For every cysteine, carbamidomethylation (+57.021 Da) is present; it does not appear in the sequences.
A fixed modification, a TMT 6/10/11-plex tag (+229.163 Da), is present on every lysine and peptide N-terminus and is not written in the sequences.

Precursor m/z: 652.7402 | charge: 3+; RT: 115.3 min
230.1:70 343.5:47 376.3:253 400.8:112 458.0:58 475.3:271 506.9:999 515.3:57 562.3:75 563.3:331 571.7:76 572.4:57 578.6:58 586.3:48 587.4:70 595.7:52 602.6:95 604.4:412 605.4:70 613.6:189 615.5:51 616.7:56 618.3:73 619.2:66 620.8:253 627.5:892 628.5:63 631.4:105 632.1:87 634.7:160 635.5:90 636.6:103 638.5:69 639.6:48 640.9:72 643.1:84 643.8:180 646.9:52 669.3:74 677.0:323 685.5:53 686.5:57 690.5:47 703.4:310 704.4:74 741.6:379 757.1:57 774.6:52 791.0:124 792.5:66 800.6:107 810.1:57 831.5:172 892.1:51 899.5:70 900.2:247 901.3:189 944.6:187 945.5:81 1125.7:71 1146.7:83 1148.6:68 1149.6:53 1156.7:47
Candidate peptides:
1. KVNPDLQVEVK - near certain, 99%
Modified residues: only the fixed ones | Precursor mass error: -1.9 ppm | Matched intensity: 60% | Backbone bonds with an ion: 9 of 10 | Protein match: Zinc finger RNA-binding protein (Zfr, O88532) | Observed mass: 1955.199 Da | Order not fixed by the main ion series: P4-D5
Annotation: {"506.9": "b5(2+)", "627.5": "b7(2+)", "604.4": "y3", "741.6": "b9(2+)", "563.3": "b6(2+)", "677.0": "b8(2+)", "703.4": "y4", "475.3": "y2", "376.3": "y1", "944.6": "y6", "831.5": "y5", "791.0": "b10(2+)", "400.8": "b3(2+)", "800.6": "b3", "945.5": "y6 iso1", "704.4": "y4 iso1", "1125.7": "b6", "605.4": "y3 iso1", "587.4": "b1", "686.5": "b2", "586.3": "y3-H2O", "1156.7": "y8"}

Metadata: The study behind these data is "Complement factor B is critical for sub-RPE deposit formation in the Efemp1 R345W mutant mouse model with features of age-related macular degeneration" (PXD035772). The sample originates from Mus musculus. The peptides result from digestion with trypsin. The instrument in this experiment was Orbitrap Fusion Lumos; ions were fragmented by CID. Fragment masses are of low resolution, good to about 0.5 m/z.